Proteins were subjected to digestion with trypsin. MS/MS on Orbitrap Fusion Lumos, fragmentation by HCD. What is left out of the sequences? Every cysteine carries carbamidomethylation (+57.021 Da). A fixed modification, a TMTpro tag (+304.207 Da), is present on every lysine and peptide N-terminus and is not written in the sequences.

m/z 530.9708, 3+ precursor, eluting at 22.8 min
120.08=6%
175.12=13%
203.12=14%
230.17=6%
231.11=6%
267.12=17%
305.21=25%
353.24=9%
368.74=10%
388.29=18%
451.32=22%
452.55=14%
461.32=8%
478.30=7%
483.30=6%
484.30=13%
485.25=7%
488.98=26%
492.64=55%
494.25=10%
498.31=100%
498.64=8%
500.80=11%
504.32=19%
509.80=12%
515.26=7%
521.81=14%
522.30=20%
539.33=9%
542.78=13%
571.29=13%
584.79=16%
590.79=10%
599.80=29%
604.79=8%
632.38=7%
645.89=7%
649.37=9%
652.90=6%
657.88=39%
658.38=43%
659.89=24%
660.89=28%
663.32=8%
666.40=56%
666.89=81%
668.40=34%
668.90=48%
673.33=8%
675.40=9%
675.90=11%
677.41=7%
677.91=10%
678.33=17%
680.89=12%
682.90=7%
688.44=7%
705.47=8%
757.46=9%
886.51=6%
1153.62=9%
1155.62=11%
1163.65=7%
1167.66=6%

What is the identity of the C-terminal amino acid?
Residue: lysine (K).

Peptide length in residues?
Number of residues: 7.

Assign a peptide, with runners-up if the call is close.
RINS[+79.9663]ERK (high)

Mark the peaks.
| m/z | ion |
|---|---|
| 498.31 | p-98^3+ |
| 305.21 | intact tag |
| 451.32 | y1 |
| 521.81 | b6-98^2+ |
| 368.74 | y3^2+ |
| 757.46 | b4-98 |
| 461.32 | b1 |
| 688.44 | b3 |
| 886.51 | b5-98 |